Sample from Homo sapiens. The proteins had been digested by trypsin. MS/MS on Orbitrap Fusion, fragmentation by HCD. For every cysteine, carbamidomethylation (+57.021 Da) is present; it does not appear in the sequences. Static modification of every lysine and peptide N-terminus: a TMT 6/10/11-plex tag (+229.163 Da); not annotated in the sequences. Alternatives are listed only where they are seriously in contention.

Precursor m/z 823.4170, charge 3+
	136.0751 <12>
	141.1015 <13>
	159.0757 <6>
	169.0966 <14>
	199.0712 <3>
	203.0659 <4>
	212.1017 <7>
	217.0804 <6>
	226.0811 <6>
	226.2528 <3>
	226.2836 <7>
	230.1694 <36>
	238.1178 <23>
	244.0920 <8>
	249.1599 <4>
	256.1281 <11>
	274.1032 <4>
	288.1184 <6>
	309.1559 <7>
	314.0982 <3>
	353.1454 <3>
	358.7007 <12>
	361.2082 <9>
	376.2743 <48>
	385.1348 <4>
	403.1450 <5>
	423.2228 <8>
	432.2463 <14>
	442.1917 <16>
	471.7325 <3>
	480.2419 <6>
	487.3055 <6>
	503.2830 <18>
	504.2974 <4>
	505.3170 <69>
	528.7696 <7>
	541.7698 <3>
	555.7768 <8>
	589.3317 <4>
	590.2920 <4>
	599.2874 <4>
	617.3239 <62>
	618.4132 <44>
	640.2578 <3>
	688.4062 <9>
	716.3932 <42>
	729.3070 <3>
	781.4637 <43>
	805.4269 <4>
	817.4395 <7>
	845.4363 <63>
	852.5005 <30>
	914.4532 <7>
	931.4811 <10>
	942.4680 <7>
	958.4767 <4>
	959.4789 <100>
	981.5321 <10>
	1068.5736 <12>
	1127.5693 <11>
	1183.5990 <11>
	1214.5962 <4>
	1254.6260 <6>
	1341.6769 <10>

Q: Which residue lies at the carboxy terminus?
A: That is lysine (K).

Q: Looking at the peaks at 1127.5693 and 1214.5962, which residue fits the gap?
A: Delta = 87.0269; match: serine (S) (residue mass 87.0320).

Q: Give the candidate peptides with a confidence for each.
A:
1. MAANVENPASADSEAYIEK [99%]

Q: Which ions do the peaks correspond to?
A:
- immonium Y, 136.0751
- int PA-28, 141.1015
- int AS, 159.0757
- int PA, 169.0966
- int SE-18, 199.0712
- int DS, 203.0659
- int NP, 212.1017
- int SE, 217.0804
- int EN-18, 226.0811
- intact tag, 230.1694
- int PAS-18, 238.1178
- int EN, 244.0920
- int PAS, 256.1281
- int SAD, 274.1032
- int SEA, 288.1184
- b1, 361.2082
- y1, 376.2743
- int ADSE, 403.1450
- b2, 432.2463
- int PASAD, 442.1917
- y2-18, 487.3055
- b3, 503.2830
- y2, 505.3170
- a4, 589.3317
- b4, 617.3239
- b5, 716.3932
- y4, 781.4637
- a6, 817.4395
- b6, 845.4363
- y5, 852.5005
- a7, 931.4811
- b7, 959.4789
- y7, 1068.5736
- b9, 1127.5693
- y8, 1183.5990
- b10, 1214.5962
- y9, 1254.6260
- y10, 1341.6769